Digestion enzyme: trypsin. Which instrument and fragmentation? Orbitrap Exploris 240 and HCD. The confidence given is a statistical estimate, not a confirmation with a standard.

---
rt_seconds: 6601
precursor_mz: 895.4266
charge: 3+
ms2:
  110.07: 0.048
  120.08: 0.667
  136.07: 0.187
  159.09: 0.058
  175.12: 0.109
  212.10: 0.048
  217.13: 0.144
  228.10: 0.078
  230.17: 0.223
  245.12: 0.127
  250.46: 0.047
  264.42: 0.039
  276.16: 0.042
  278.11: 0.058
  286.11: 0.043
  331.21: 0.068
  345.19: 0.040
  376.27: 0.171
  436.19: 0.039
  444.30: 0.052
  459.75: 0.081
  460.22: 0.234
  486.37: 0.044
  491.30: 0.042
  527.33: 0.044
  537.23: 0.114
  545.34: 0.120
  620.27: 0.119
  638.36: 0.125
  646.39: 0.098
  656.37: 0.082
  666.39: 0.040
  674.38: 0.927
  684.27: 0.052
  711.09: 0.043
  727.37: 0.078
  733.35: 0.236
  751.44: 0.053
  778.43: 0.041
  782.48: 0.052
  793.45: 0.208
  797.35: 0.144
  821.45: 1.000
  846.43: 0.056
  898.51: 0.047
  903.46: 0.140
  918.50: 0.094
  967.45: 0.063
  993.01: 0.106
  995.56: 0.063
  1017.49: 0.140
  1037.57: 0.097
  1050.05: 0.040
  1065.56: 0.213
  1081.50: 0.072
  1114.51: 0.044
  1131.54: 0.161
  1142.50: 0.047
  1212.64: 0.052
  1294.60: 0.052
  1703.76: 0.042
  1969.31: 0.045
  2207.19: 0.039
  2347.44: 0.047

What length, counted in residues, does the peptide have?
The peptide has 20 residues.

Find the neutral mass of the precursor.
Result 2683.258 Da; calc: (m/z − 1.00728) × 3.

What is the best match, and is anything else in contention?
(+229.16)-TITEFPFFNYNNGILM(+15.99)TTC(+57.02)R (prob. 0.99)

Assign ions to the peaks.
120.08 immonium F
136.07 immonium Y
175.12 y1
217.13 int FP-CO
230.17 tag ion
245.12 int FP
278.11 int NY
286.11 int NNG
331.21 b1
436.19 y3
444.30 b2
527.33 b3-H2O
537.23 y4
545.34 b3
620.27 y5-CH4SO
646.39 a4
656.37 b4-H2O
674.38 b4
684.27 y5
733.35 y6-CH4SO
793.45 a5
797.35 y6
821.45 b5
846.43 y7-CH4SO
903.46 y8-CH4SO
918.50 b6
967.45 y8
1017.49 y9-CH4SO
1037.57 a7
1065.56 b7
1081.50 y9
1131.54 y10-CH4SO
1212.64 b8
1294.60 y11-CH4SO